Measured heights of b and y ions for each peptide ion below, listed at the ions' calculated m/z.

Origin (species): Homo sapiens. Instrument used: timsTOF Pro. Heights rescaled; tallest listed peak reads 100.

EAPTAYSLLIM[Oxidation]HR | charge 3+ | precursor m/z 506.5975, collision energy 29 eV
286.652 33 y4 2+
312.178 43 y2
343.194 22 y5 2+
399.736 23 y6 2+
443.252 35 y7 2+
459.213 39 y3
470.225 19 b5
524.784 28 y8 2+
560.303 35 y9 2+
572.297 91 y4
610.826 46 y10 2+
633.288 28 b6
659.353 23 y11 2+
685.381 100 y5
798.465 22 y6
885.497 13 y7
1048.561 11 y8
1119.598 21 y9
1220.646 9 y10

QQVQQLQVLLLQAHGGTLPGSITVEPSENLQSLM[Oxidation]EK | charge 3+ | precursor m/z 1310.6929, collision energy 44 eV
356.193 84 b3
612.310 15 b5
623.307 32 y5
646.314 61 y11 2+
710.835 73 y12 2+
810.893 85 y14 2+
952.521 39 b8
978.555 73 b18 2+
1206.174 15 b23 2+
1255.708 92 b24 2+
1291.620 57 y11
1291.773 78 b11
1320.153 14 y25 2+
1320.229 100 b25 2+

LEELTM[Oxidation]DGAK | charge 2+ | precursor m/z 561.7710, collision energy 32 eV
218.150 44 y2
243.134 58 b2
275.171 36 y3
372.177 79 b3
390.198 54 y4
485.261 33 b4
537.234 35 y5
586.308 38 b5
638.281 100 y6
733.344 25 b6
751.365 42 y7
848.371 15 b7
880.408 62 y8
905.392 32 b8
1009.451 97 y9

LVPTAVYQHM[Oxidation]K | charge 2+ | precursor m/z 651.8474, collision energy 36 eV
294.148 49 y2
310.213 55 b3
431.207 62 y3
482.297 38 b5
559.266 29 y4
581.366 25 b6
722.329 56 y5
821.397 49 y6
892.435 100 y7
993.482 74 y8
1090.535 45 y9

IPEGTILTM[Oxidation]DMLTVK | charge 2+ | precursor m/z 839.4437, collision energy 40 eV
246.181 100 y2
340.187 35 b3
347.229 68 y3
397.208 66 b4
460.313 53 y4
498.256 68 b5
591.353 61 y5
611.340 47 b6
706.380 72 y6
724.424 15 b7
853.416 49 y7
954.463 34 y8
1067.547 74 y9
1087.534 50 b10
1180.632 36 y10
1218.574 16 b11

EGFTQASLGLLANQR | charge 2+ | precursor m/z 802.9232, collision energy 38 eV
417.220 50 y3
435.187 49 b4
488.258 21 y4
563.246 41 b5
601.342 48 y5
634.283 12 b6
714.426 100 y6
771.447 53 y7
834.399 26 b8
884.531 31 y8
971.563 19 y9
1042.600 31 y10
1117.589 51 b11
1170.659 9 y11
1271.707 10 y12